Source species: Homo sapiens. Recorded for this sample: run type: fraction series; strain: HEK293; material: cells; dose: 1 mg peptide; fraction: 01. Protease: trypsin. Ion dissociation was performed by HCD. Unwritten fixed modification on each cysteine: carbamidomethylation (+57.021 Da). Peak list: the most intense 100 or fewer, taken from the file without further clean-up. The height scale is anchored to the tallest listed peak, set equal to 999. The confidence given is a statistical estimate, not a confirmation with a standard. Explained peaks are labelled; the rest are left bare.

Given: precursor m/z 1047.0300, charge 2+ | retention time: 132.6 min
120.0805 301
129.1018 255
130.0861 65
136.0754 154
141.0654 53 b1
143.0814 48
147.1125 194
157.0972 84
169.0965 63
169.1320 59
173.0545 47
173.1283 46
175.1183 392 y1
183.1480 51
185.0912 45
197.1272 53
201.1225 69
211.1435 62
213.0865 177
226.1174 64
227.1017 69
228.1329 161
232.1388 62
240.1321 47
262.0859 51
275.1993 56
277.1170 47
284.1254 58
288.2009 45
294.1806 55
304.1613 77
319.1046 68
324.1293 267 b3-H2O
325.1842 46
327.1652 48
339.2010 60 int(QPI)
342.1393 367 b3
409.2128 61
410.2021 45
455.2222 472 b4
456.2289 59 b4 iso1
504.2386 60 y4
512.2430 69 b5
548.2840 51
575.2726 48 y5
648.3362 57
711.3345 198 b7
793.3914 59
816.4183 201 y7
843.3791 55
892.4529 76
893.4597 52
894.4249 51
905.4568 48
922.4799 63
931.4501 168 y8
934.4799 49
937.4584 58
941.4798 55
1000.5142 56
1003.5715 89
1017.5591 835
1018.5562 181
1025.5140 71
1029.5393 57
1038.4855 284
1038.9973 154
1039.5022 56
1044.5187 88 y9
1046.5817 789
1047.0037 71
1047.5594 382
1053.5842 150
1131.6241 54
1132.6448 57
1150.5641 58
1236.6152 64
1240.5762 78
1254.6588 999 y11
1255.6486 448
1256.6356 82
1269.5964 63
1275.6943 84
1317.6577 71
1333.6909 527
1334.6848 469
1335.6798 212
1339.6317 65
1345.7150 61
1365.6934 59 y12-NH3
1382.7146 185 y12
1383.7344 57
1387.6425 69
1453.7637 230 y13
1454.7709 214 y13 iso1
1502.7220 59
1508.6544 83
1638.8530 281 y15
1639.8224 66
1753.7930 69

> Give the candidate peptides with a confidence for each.
(carb)-PSNIGQAQPIIDQLAEEAR, confident